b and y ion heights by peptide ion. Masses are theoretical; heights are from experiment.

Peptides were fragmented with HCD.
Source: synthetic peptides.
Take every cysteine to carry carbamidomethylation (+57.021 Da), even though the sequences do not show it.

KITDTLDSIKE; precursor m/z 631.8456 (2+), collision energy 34
1) 148.060 / 21 = y1
2) 242.186 / 29 = b2
3) 276.155 / 100 = y2
4) 343.234 / 7 = b3
5) 389.239 / 7 = y3
6) 394.213 / 1 = b7(2+)
7) 403.219 / 2 = y7(2+)
8) 437.729 / 1 = b8(2+)
9) 458.261 / 14 = b4
10) 476.271 / 20 = y4
11) 558.319 / 1 = b10(2+)
12) 559.309 / 5 = b5
13) 591.298 / 9 = y5
14) 672.393 / 7 = b6
15) 704.383 / 5 = y6
16) 787.420 / 14 = b7
17) 805.430 / 10 = y7
18) 874.452 / 17 = b8
19) 920.457 / 6 = y8
20) 987.536 / 14 = b9
21) 1021.505 / 42 = y9
22) 1115.631 / 1 = b10
23) 1134.589 / 11 = y10

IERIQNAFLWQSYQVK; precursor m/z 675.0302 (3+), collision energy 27
1) 147.113 / 12 = y1
2) 246.181 / 11 = y2
3) 320.692 / 2 = b5(2+)
4) 374.240 / 8 = y3
5) 376.701 / 4 = y6(2+)
6) 377.714 / 13 = b6(2+)
7) 399.235 / 21 = b3
8) 413.233 / 36 = b7(2+)
9) 469.740 / 21 = y7(2+)
10) 486.767 / 21 = b8(2+)
11) 512.319 / 2 = b4
12) 526.282 / 5 = y8(2+)
13) 537.303 / 19 = y4
14) 543.309 / 9 = b9(2+)
15) 599.816 / 1 = y9(2+)
16) 624.335 / 69 = y5
17) 635.335 / 1 = y10(2+)
18) 636.348 / 13 = b10(2+)
19) 640.378 / 11 = b5
20) 692.356 / 1 = y11(2+)
21) 700.378 / 3 = b11(2+)
22) 743.894 / 2 = b12(2+)
23) 752.394 / 70 = y6
24) 754.421 / 12 = b6
25) 825.458 / 50 = b7
26) 889.455 / 1 = b14(2+)
27) 890.978 / 2 = y14(2+)
28) 938.473 / 100 = y7
29) 938.989 / 1 = b15(2+)
30) 955.500 / 6 = y15(2+)
31) 972.526 / 69 = b8
32) 1051.557 / 39 = y8
33) 1085.610 / 67 = b9
34) 1198.625 / 11 = y9
35) 1269.663 / 1 = y10
36) 1271.690 / 8 = b10
37) 1383.706 / 1 = y11
38) 1399.748 / 1 = b11

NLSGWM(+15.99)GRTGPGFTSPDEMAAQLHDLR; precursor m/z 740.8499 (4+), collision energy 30
1) 175.119 / 38 = y1
2) 228.134 / 100 = b2
3) 270.648 / 3 = y4(2+)
4) 288.203 / 92 = y2
5) 315.166 / 16 = b3
6) 403.230 / 21 = y3
7) 426.738 / 6 = y7(2+)
8) 462.257 / 8 = y8(2+)
9) 465.894 / 7 = y12(3+)
10) 494.905 / 6 = y13(3+)
11) 527.777 / 8 = y9(2+)
12) 540.289 / 52 = y4
13) 592.298 / 14 = y10(2+)
14) 649.812 / 7 = y11(2+)
15) 653.373 / 40 = y5
16) 689.322 / 8 = b13(2+)
17) 698.338 / 90 = y12(2+)
18) 752.699 / 13 = y21(3+)
19) 781.432 / 45 = y6
20) 792.378 / 24 = y14(2+)
21) 801.711 / 17 = y22(3+)
22) 852.469 / 62 = y7
23) 865.912 / 6 = y15(2+)
24) 882.744 / 21 = y24(3+)
25) 911.755 / 44 = y25(3+)
26) 923.506 / 63 = y8
27) 1054.546 / 31 = y9
28) 1183.589 / 15 = y10
29) 1395.669 / 39 = y12

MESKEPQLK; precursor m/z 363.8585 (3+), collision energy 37
1) 147.113 / 73 = y1
2) 243.158 / 5 = y4(2+)
3) 260.197 / 59 = y2
4) 261.090 / 7 = b2
5) 371.727 / 4 = y6(2+)
6) 388.255 / 17 = y3
7) 415.243 / 27 = y7(2+)
8) 485.308 / 100 = y4
9) 614.351 / 14 = y5
10) 742.446 / 5 = y6

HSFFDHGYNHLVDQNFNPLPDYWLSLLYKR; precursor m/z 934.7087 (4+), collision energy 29
1) 175.119 / 14 = y1
2) 225.098 / 16 = b2
3) 303.214 / 5 = y2
4) 372.167 / 3 = b3
5) 390.242 / 3 = y6(2+)
6) 414.675 / 3 = b7(2+)
7) 466.277 / 12 = y3
8) 539.824 / 4 = y8(2+)
9) 566.587 / 3 = b14(3+)
10) 579.361 / 12 = y4
11) 604.601 / 29 = b15(3+)
12) 621.356 / 9 = y9(2+)
13) 621.757 / 18 = b10(2+)
14) 634.262 / 14 = b5
15) 653.624 / 16 = b16(3+)
16) 678.299 / 15 = b11(2+)
17) 691.638 / 48 = b17(3+)
18) 692.445 / 5 = y5
19) 723.989 / 10 = b18(3+)
20) 727.396 / 53 = y11(2+)
21) 771.321 / 5 = b6
22) 779.477 / 34 = y6
23) 785.347 / 12 = b13(2+)
24) 832.464 / 15 = y13(2+)
25) 849.376 / 15 = b14(2+)
26) 889.485 / 6 = y14(2+)
27) 892.561 / 22 = y7
28) 906.398 / 32 = b15(2+)
29) 979.932 / 24 = b16(2+)
30) 991.406 / 5 = b8
31) 1015.463 / 6 = b25(3+)
32) 1036.953 / 66 = b17(2+)
33) 1078.641 / 10 = y8
34) 1085.480 / 4 = b18(2+)
35) 1141.584 / 5 = y18(2+)
36) 1241.704 / 8 = y9
37) 1453.784 / 100 = y11
38) 1663.921 / 5 = y13

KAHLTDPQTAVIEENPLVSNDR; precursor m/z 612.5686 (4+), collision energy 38
1) 175.119 / 28 = y1
2) 200.139 / 2 = b2
3) 290.146 / 3 = y2
4) 333.682 / 2 = b6(2+)
5) 337.198 / 4 = b3
6) 382.208 / 3 = b7(2+)
7) 400.717 / 11 = y7(2+)
8) 404.189 / 5 = y3
9) 446.238 / 5 = b8(2+)
10) 450.282 / 5 = b4
11) 491.221 / 52 = y4
12) 496.762 / 10 = b9(2+)
13) 532.280 / 33 = b10(2+)
14) 551.330 / 4 = b5
15) 581.814 / 32 = b11(2+)
16) 590.289 / 100 = y5
17) 638.356 / 8 = b12(2+)
18) 643.323 / 1 = y11(2+)
19) 666.357 / 25 = b6
20) 702.878 / 6 = b13(2+)
21) 703.373 / 25 = y6
22) 758.385 / 2 = b21(3+)
23) 767.399 / 4 = b14(2+)
24) 800.426 / 31 = y7
25) 824.420 / 2 = b15(2+)
26) 891.455 / 4 = y16(2+)
27) 891.468 / 4 = b8
28) 914.469 / 5 = y8
29) 992.516 / 2 = b9
30) 1043.512 / 4 = y9
31) 1063.553 / 8 = b10
32) 1162.621 / 10 = b11
33) 1172.554 / 2 = y10
34) 1275.706 / 3 = b12

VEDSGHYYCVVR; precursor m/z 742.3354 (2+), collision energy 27
1) 175.119 / 27 = y1
2) 229.118 / 22 = b2
3) 274.187 / 9 = y2
4) 344.145 / 12 = b3
5) 373.256 / 7 = y3
6) 430.210 / 2 = y6(2+)
7) 431.177 / 3 = b4
8) 488.199 / 3 = b5
9) 498.740 / 42 = y7(2+)
10) 527.250 / 12 = y8(2+)
11) 533.286 / 26 = y4
12) 570.766 / 70 = y9(2+)
13) 625.258 / 33 = b6
14) 628.280 / 100 = y10(2+)
15) 692.801 / 60 = y11(2+)
16) 696.350 / 60 = y5
17) 788.321 / 27 = b7
18) 859.413 / 85 = y6
19) 951.384 / 7 = b8
20) 996.472 / 23 = y7
21) 1053.493 / 24 = y8
22) 1111.415 / 7 = b9
23) 1140.526 / 17 = y9
24) 1210.483 / 8 = b10
25) 1255.552 / 35 = y10
26) 1309.552 / 10 = b11
27) 1384.595 / 2 = y11

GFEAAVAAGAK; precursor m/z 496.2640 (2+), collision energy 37
1) 147.113 / 22 = y1
2) 205.097 / 100 = b2
3) 218.150 / 17 = y2
4) 258.661 / 1 = y6(2+)
5) 275.171 / 61 = y3
6) 334.140 / 22 = b3
7) 346.208 / 69 = y4
8) 405.177 / 5 = b4
9) 417.246 / 100 = y5
10) 476.214 / 2 = b5
11) 516.314 / 49 = y6
12) 587.351 / 60 = y7
13) 658.388 / 67 = y8
14) 787.431 / 39 = y9

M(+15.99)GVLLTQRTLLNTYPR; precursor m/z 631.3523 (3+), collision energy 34
1) 175.119 / 7 = y1
2) 205.064 / 12 = b2
3) 272.172 / 4 = y2
4) 304.133 / 19 = b3
5) 417.217 / 2 = b4
6) 435.235 / 3 = y3
7) 536.283 / 3 = y4
8) 567.325 / 2 = y9(2+)
9) 631.348 / 100 = b6
10) 650.326 / 5 = y5
11) 681.878 / 22 = y11(2+)
12) 729.411 / 1 = b13(2+)
13) 738.420 / 25 = y12(2+)
14) 763.410 / 6 = y6
15) 794.962 / 58 = y13(2+)
16) 844.496 / 9 = y14(2+)
17) 873.007 / 10 = y15(2+)
18) 876.494 / 2 = y7
19) 977.541 / 3 = y8

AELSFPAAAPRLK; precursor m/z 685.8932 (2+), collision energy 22
1) 147.113 / 1 = y1
2) 201.087 / 7 = b2
3) 314.171 / 6 = b3
4) 401.203 / 9 = b4
5) 412.261 / 8 = y8(2+)
6) 485.795 / 9 = y9(2+)
7) 513.351 / 11 = y4
8) 529.311 / 10 = y10(2+)
9) 548.271 / 13 = b5
10) 584.388 / 8 = y5
11) 585.853 / 22 = y11(2+)
12) 645.324 / 2 = b6
13) 650.375 / 2 = y12(2+)
14) 655.425 / 4 = y6
15) 726.462 / 4 = y7
16) 787.398 / 3 = b8
17) 823.515 / 100 = y8
18) 858.436 / 4 = b9
19) 970.583 / 9 = y9
20) 1057.615 / 8 = y10
21) 1111.589 / 1 = b11
22) 1170.699 / 2 = y11

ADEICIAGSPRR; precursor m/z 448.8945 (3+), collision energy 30
1) 175.119 / 10 = y1
2) 187.071 / 29 = b2
3) 286.667 / 5 = y5(2+)
4) 316.114 / 14 = b3
5) 322.185 / 16 = y6(2+)
6) 378.727 / 19 = y7(2+)
7) 428.273 / 2 = y3
8) 458.743 / 100 = y8(2+)
9) 515.285 / 60 = y9(2+)
10) 572.326 / 5 = y5
11) 579.806 / 57 = y10(2+)
12) 637.320 / 38 = y11(2+)
13) 643.363 / 10 = y6
14) 756.448 / 2 = y7
15) 916.478 / 2 = y8

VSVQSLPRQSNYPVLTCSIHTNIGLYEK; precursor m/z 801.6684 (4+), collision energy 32
1) 147.113 / 55 = y1
2) 187.108 / 100 = b2
3) 276.155 / 38 = y2
4) 286.176 / 9 = b3
5) 414.235 / 14 = b4
6) 439.219 / 65 = y3
7) 501.267 / 6 = b5
8) 537.783 / 59 = y9(2+)
9) 552.303 / 15 = y4
10) 594.325 / 7 = y10(2+)
11) 598.823 / 5 = b11(2+)
12) 609.324 / 53 = y5
13) 614.351 / 6 = b6
14) 615.657 / 23 = y16(3+)
15) 680.354 / 13 = b12(2+)
16) 717.856 / 18 = y12(2+)
17) 722.408 / 15 = y6
18) 768.380 / 47 = y13(2+)
19) 824.922 / 51 = y14(2+)
20) 836.451 / 32 = y7
21) 864.108 / 42 = y22(3+)
22) 874.456 / 21 = y15(2+)
23) 901.802 / 10 = y23(3+)
24) 922.982 / 68 = y16(2+)
25) 930.813 / 48 = y24(3+)
26) 937.499 / 54 = y8
27) 973.499 / 25 = y25(3+)
28) 1004.514 / 13 = y17(2+)
29) 1006.522 / 14 = y26(3+)
30) 1035.533 / 19 = y27(3+)
31) 1074.558 / 87 = y9
32) 1187.642 / 13 = y10
33) 1196.638 / 20 = b11
34) 1274.674 / 23 = y11
35) 1359.702 / 16 = b12
36) 1434.705 / 19 = y12
37) 1535.752 / 23 = y13
38) 1648.836 / 11 = y14